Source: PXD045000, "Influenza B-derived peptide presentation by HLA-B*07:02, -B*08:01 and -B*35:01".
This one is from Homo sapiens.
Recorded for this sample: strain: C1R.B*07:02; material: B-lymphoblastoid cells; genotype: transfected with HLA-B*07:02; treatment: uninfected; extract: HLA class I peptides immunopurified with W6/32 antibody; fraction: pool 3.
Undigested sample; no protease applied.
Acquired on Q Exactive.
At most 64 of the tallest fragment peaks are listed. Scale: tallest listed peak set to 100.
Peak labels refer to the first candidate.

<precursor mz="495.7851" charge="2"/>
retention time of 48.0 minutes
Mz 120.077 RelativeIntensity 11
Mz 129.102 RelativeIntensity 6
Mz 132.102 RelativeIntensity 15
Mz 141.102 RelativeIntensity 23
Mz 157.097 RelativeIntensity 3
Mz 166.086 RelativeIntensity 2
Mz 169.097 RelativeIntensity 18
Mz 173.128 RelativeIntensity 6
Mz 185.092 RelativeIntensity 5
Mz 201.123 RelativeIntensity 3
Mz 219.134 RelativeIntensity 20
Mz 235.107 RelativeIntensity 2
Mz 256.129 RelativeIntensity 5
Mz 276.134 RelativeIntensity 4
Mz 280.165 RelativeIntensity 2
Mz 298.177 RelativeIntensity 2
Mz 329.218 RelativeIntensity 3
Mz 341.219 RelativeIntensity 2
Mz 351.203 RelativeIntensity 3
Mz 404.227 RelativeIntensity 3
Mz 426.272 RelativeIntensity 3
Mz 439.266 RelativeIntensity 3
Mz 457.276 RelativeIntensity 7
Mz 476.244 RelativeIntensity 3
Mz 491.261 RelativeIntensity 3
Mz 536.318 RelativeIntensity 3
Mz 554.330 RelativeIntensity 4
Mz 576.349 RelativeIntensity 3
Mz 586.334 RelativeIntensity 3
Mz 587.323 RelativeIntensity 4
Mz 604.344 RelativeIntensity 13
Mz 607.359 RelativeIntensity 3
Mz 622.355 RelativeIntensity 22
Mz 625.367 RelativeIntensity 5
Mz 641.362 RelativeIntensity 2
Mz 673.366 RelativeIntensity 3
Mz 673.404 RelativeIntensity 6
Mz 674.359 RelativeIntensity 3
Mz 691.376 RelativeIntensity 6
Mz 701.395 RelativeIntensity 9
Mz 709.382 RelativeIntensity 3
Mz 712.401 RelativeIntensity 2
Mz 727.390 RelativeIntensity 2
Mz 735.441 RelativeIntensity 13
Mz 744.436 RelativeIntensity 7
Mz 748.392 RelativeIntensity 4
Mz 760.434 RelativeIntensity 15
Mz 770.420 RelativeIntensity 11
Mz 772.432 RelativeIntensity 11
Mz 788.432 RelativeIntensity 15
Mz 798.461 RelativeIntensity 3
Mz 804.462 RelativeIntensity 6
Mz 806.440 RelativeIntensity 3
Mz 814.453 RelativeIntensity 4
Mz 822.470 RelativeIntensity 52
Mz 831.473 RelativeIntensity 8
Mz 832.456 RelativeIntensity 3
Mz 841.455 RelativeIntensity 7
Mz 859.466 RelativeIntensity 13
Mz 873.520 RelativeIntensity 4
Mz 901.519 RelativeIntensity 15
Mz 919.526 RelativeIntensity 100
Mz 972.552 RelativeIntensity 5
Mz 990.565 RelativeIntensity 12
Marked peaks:
132.102,y1
141.102,a2
157.097,internal PS-CO
169.097,b2
185.092,internal PS
201.123,y2-H2O
219.134,y2
235.107,internal FS
256.129,b3
276.134,internal QF
280.165,internal PSL-H2O
298.177,internal PSL
329.218,internal SLK
351.203,b4-H2O
404.227,internal KQF
426.272,internal PSLK
457.276,internal SLKQ
491.261,internal KQFS
554.330,internal PSLKQ
604.344,y5-H2O
607.359,b6-H2O
622.355,y5
625.367,b6
701.395,internal PSLKQF
735.441,y6
744.436,a7
772.432,b7
804.462,y7-H2O
822.470,y7
831.473,a8
841.455,b8-H2O
859.466,b8
901.519,y8-H2O
919.526,y8
990.565,parent
Peptide matches:
#1 APSLKQFSL (99%)
Modifications: none; Monoisotopic mass: 989.5546 Da; Explained intensity: 75%; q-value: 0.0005; Protein's organism: Homo sapiens; Precursor neutral mass: 989.556 Da